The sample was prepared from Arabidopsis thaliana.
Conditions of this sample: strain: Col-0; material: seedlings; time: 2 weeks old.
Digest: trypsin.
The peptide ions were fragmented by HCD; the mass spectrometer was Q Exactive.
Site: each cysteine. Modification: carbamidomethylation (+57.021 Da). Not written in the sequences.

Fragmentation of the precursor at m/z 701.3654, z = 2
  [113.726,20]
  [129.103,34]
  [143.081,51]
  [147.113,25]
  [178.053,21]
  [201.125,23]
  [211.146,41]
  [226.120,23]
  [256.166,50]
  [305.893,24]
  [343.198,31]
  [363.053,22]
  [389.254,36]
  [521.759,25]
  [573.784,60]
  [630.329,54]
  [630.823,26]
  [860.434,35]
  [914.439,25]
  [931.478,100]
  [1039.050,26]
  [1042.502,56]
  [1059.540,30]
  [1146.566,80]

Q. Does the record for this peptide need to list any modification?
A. No, none.

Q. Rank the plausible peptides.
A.
- AALSQANNGWNKK: 99%

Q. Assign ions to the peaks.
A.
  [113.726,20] [unassigned]
  [129.103,34] [y1-H2O]
  [143.081,51] [b2]
  [147.113,25] [y1]
  [178.053,21] [unassigned]
  [201.125,23] [int LS]
  [211.146,41] [unassigned]
  [226.120,23] [unassigned]
  [256.166,50] [b3]
  [305.893,24] [unassigned]
  [343.198,31] [b4]
  [363.053,22] [unassigned]
  [389.254,36] [y3]
  [521.759,25] [y9-NH3++]
  [573.784,60] [y10++]
  [630.329,54] [y11++]
  [630.823,26] [unassigned]
  [860.434,35] [y7]
  [914.439,25] [unassigned]
  [931.478,100] [y8]
  [1039.050,26] [unassigned]
  [1042.502,56] [y9-NH3]
  [1059.540,30] [y9]
  [1146.566,80] [y10]

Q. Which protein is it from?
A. Coilin (COIL, Q8RWK8), residues 565 to 577.

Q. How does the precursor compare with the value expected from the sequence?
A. Compared with the calculated m/z (701.3653), the error amounts to +0.1 ppm.